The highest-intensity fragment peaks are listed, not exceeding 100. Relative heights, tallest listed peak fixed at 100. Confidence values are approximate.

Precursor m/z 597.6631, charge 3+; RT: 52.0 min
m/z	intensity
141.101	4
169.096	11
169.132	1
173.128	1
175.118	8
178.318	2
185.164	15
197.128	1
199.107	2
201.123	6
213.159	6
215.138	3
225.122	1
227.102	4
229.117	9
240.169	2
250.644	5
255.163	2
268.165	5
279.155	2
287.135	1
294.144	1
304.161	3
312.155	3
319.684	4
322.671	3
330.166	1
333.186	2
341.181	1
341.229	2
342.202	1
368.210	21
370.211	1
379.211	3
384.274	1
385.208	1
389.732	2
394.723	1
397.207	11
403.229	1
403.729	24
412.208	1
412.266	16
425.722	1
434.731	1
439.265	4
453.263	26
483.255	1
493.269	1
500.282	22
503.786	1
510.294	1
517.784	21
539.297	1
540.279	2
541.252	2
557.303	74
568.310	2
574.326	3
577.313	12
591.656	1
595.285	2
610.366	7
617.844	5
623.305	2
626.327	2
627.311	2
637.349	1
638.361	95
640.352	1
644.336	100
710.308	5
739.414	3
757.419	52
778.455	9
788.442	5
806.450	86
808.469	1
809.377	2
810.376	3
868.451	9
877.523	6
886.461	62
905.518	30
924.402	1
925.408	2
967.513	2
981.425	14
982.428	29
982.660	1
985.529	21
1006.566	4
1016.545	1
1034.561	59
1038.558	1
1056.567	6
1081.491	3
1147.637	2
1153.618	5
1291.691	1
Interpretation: RALAPEPAVELSGPVER
Confidence: firm, 99%
Chemical formula: C78H131N23O25
Share of listed intensity explained: 89%
Cleavages seen: 14 of 16
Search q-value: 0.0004
Residues the ladder does not order: R1-L3
Interpreted peaks:
141.101  internal AP-CO
169.096  internal AP
169.132  internal PV-CO
173.128  internal LS-CO
175.118  y1
197.128  internal PV
199.107  internal PE-CO
201.123  internal LS
227.102  internal PE
229.117  internal VE
250.644  y4^2
255.163  b5^2
268.165  internal PAV
279.155  y5^2
287.135  y2-NH3
304.161  y2
312.155  internal ELS-H2O
319.684  b6^2
322.671  y6^2
330.166  internal ELS
341.181  internal SGPV
341.229  b3
342.202  internal VEL
368.210  b7^2
370.211  y7-H2O^2
379.211  y7^2
384.274  a4
394.723  b8-H2O^2
397.207  internal EPAV
403.229  y3
403.729  b8^2
412.266  b4
434.731  y8-H2O^2
453.263  b9^2
483.255  y4-NH3
493.269  y9^2
500.282  y4
510.294  internal PAVEL
517.784  b10^2
539.297  y5-H2O
540.279  y5-NH3
557.303  y5
568.310  y11-H2O^2
574.326  b11^2
577.313  y11^2
591.656  parent-H2O^3
610.366  a6
617.844  b12^2
623.305  internal PEPAVE
626.327  y6-H2O
627.311  y6-NH3
637.349  b13-H2O^2
638.361  b6
644.336  y6
739.414  y7-H2O
757.419  y7
778.455  a8
788.442  b8-H2O
806.450  b8
868.451  y8-H2O
877.523  a9
886.461  y8
905.518  b9
967.513  y9-H2O
985.529  y9
1006.566  a10
1016.545  b10-H2O
1034.561  b10
1038.558  y10-H2O
1056.567  y10
1147.637  b11
1153.618  y11
1291.691  b13
Probably mixed in: LVGDVDFDSAR, charge 2, m/z 597.29; its peaks: b2 213.159, y3 333.186, b4 385.208, y5 595.285, y6 710.308, y7 809.377, y8 924.402, y9 981.425

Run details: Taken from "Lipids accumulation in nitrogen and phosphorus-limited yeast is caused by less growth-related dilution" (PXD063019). The study covers Yarrowia lipolytica and Rhodotorula toruloides. Recorded for this sample: strain: IFO0880; material: cells; method: label-free data-dependent acquisition, Orbitrap Fusion Lumos. Digest: trypsin. Precursor fragmentation: HCD.